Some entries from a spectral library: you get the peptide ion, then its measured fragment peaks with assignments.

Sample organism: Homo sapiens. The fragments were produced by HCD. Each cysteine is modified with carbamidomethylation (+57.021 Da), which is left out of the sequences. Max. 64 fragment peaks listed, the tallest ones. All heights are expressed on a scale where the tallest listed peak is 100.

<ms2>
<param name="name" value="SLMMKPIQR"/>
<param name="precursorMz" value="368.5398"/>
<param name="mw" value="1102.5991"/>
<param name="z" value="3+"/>
<moz>513.313 173.128 129.102 641.408 452.247 772.447 187.090 235.093 321.207 201.123 260.142 175.119 496.287 257.160 128.107 416.260 312.695 386.727 303.177 169.133 142.068 286.149 263.087 327.076 190.072 217.136 624.382 183.149 339.202 288.202 458.308 585.334 215.120 488.284 136.076 419.201 245.131 508.792 211.143</moz>
<intensity>100 77 45 27 14 13 12 11 10 9 8 7 4 4 4 4 4 4 3 3 3 3 3 2 2 2 2 2 2 1 1 1 1 1 1 1 1 1 1</intensity>
<label>"y4" "a2" "" "y5" "y7++" "y6" "" "internal MM-CO" "y5++" "b2" "internal MK" "y1" "y4-NH3" "y4++" "" "y3" "y5-NH3++" "y6++" "y2" "" "" "y2-NH3" "internal MM" "" "" "internal LM-CO" "y5-NH3" "internal PI-CO" "internal PIQ" "" "" "" "" "" "" "" "internal LM" "y8++" "internal PI"</label>
</ms2>
Certainty: near certain

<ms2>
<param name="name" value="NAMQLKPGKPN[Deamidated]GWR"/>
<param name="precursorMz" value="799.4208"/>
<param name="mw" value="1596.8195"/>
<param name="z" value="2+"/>
<moz>912.471 418.221 317.129 630.302 445.187 260.107 558.273 1040.564 894.460 129.103 186.088 175.119 1153.652 790.911 158.093 1180.615 533.248 541.245 815.420 911.485 300.101 232.141 289.135 410.206 373.192 428.159 1022.548 706.882 334.156 515.237 242.187 513.250 331.144 448.221 524.223 383.183 341.128 352.235 1281.705 242.151 299.118 612.289 623.354 724.350 632.845 339.168 385.190 496.224 487.241 520.788 427.176 254.150 968.540 1264.688 530.278 224.140 516.228 282.092 783.417 495.259 790.415 141.066 613.279 505.256</moz>
<intensity>100 78 25 20 17 16 15 14 12 11 11 11 10 9 9 8 8 8 8 7 6 6 5 5 5 5 5 4 4 4 4 4 4 4 3 3 3 3 3 3 3 3 3 3 3 3 3 3 2 2 2 2 2 2 2 2 2 2 2 2 2 2 2 2</intensity>
<label>"y8" "y3" "b3" "y5" "b4" "internal MQ" "b5" "y9" "" "" "b2" "y1" "y10" "p-NH3++" "a2" "b11" "y4" "b5-NH3" "y7" "" "b3-NH3" "" "a3" "" "internal MQL" "b4-NH3" "" "y12++" "" "y4-H2O" "internal LK" "" "internal AMQ" "y8-NH3++" "" "" "" "" "y11" "internal QL" "b3-H2O" "" "" "" "y11-NH3++" "" "" "" "" "y9++" "b4-H2O" "" "b9" "y11-NH3" "a5" "" "" "" "b7" "internal PGKPN[Deamidated]" "p-H2O++" "" "y5-NH3" ""</label>
</ms2>
Certainty: near certain

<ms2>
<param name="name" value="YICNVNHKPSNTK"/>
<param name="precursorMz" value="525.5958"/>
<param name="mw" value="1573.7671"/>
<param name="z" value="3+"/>
<moz>136.076 249.160 649.816 237.123 546.288 641.305 706.359 655.328 129.102 110.071 674.384 753.344 275.080 277.154 569.801 147.113 133.043 640.810 143.081 811.440 596.291 588.786 925.487 265.117 248.160 161.092 632.795 374.150 189.087 406.224 736.316 116.071 130.086 926.476 697.847 632.301 646.818 301.129 646.320 266.161 528.277 147.044 512.782 494.234 216.098 736.857 192.101 449.239 519.257 764.371 625.256 400.184 171.077 471.245 585.771 850.414 119.049 193.098 230.059 186.124 597.270 529.268 362.203 637.819</moz>
<intensity>100 64 60 44 40 22 17 14 13 11 10 10 8 8 8 8 7 7 7 7 7 7 6 6 6 6 5 5 5 5 5 5 5 5 5 4 4 4 4 4 4 3 3 3 3 3 3 3 3 3 3 3 2 2 2 2 2 2 2 2 2 2 2 2</intensity>
<label>"immonium Y" "a2" "y11++" "" "y5" "y11-NH3++" "y12++" "" "y1-H2O" "immonium H" "y6" "" "internal CN" "b2" "y10++" "y1" "immonium C(cam)" "y11-H2O++" "" "y7" "" "" "y8" "" "y2" "" "" "internal CNV" "" "y7++" "" "y2-NH3++" "y1-NH3" "" "y12-NH3++" "" "" "" "" "internal HK" "y5-H2O" "" "y9++" "" "internal NT" "" "" "y4" "" "" "" "internal PSNT" "" "y12+++" "" "" "" "" "" "" "" "" "y3" ""</label>
</ms2>
Certainty: near certain

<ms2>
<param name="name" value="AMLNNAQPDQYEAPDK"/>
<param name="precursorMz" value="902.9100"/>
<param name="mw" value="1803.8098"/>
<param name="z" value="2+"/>
<moz>1062.471 359.193 430.232 859.472 1173.483 203.085 704.288 1316.639 1261.571 129.102 341.145 885.455 175.119 726.323 527.229 175.089 993.529 147.113 870.402 615.288 598.266 894.395 861.882 1375.619 1174.517 893.399 300.128 850.392 722.333 559.265 633.252 120.080 833.364 1296.613 1190.533 1360.619 1489.678 676.304 219.149 413.212 215.139 709.300 229.093 127.087 130.086 544.257 843.438 228.134 1298.667 158.117 893.882 311.138 510.195 1299.643 1218.544 499.232 186.123 858.451 632.309 869.903 1277.622 136.075 413.162 226.118</moz>
<intensity>100 30 23 19 18 17 16 16 14 12 11 11 11 11 11 11 11 10 10 10 10 10 9 9 9 8 8 8 7 7 7 7 7 5 5 4 4 4 4 4 4 4 4 4 4 4 4 4 4 4 4 4 4 4 4 3 3 3 3 3 3 3 3 3</intensity>
<label>"y9" "y3" "y4" "" "" "b2" "internal PDQYEA" "" "y11" "y1-H2O" "internal QPD" "" "" "b7-NH3" "b5-NH3" "a2" "" "y1" "" "b6" "b6-NH3" "p-NH3++" "" "" "" "" "internal NNA" "y7" "y6" "y5" "internal PDQYE" "" "y7-NH3" "" "y10" "" "y13" "" "" "internal LNNA" "" "" "internal NN" "" "y1-NH3" "b5" "" "internal LN" "" "" "" "" "" "" "" "" "" "" "" "" "" "immonium Y" "" "internal QP"</label>
</ms2>
Certainty: near certain

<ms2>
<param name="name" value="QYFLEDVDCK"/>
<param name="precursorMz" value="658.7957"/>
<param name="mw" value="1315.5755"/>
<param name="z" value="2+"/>
<moz>307.144 422.171 264.135 247.108 120.081 765.310 246.124 274.119 636.266 878.393 1025.462 521.239 778.341 136.076 421.188 233.165 147.113 129.102 292.130 439.197 992.437 747.298 358.161 290.117 289.133 243.134 219.113 261.160 649.792 133.043 130.086 276.065 304.161 275.103 175.119 202.087 394.176 505.231 215.139 277.119 404.161 663.311 390.202 534.272 245.078 249.123 215.103 719.327 344.145 223.156 272.106 326.135 441.161 576.302 187.108 330.129 459.173 216.135 572.256 375.133 129.066 298.140 1067.541 877.411</moz>
<intensity>100 59 48 45 44 38 38 32 28 27 25 24 17 15 15 14 13 13 12 12 12 11 11 10 9 9 8 8 8 8 8 7 7 7 6 6 6 6 6 6 5 5 4 4 4 4 4 4 4 4 4 4 4 4 4 3 3 3 3 3 3 3 3 3</intensity>
<label>"y2" "y3" "a2" "" "immonium F" "y6" "" "b2-H2O" "y5" "y7" "y8" "y4" "b6-H2O" "immonium Y" "b3-H2O" "internal FL-CO" "y1" "y1-H2O" "b2" "b3" "b8-H2O" "y6-H2O" "internal LED" "y2-NH3" "y2-H2O" "internal LE" "" "internal FL" "p-H2O++" "immonium C(cam)" "y1-NH3" "internal DC" "" "b2-NH3" "" "" "" "internal FLED" "internal LE-CO" "" "y3-H2O" "b5-H2O" "internal FLE" "b4-H2O" "internal ED" "" "internal DV" "" "internal EDV" "" "" "internal EDV-H2O" "" "" "internal DV-CO" "internal DVD" "internal EDVD" "" "" "internal VDC" "" "" "" "b7-H2O"</label>
</ms2>
Certainty: near certain